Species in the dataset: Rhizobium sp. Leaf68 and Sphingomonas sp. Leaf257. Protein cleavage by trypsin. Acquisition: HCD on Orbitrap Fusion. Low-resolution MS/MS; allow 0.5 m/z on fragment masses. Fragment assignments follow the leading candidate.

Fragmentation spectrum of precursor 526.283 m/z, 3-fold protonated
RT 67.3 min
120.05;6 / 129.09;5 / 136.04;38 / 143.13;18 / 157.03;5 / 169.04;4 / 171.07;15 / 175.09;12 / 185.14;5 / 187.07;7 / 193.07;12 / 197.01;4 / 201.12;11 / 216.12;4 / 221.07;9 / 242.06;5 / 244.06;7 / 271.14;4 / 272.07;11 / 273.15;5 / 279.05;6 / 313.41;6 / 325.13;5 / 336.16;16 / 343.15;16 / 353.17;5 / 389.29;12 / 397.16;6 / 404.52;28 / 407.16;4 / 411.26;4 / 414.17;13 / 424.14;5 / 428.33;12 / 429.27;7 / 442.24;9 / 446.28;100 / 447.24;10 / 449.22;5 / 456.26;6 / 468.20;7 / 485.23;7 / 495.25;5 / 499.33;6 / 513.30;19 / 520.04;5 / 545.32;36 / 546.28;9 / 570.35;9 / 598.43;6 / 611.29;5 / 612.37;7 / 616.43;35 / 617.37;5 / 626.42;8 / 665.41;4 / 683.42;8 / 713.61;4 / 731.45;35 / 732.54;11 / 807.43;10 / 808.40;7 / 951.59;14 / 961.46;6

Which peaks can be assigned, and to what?
y1 +R = 175.09, y3 +TI = 389.29, y4 +G = 446.28, y5 +V = 545.32, y6 +A = 616.43, y7 +D = 731.45, y9 +GY = 951.59, b2 +VA = 171.07, b5 +AAE = 442.24, b6 +A = 513.30, b7 +I = 626.42, b8 +G = 683.42, b10 +YD = 961.46, y4-H2O = 428.33, b6-H2O = 495.25, b8-H2O = 665.41, a2 = 143.13, Imm-Y = 136.04, y4 isotope = 447.24, y5 isotope = 546.28, y6 isotope = 617.37, y7 isotope = 732.54

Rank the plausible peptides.
VAAAEAIGYDAVGTIR
Match confidence: 99%

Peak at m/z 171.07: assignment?
Ion: b2. m/z: 171.07. Corresponds to the first 2 residues (VA), charge 1+.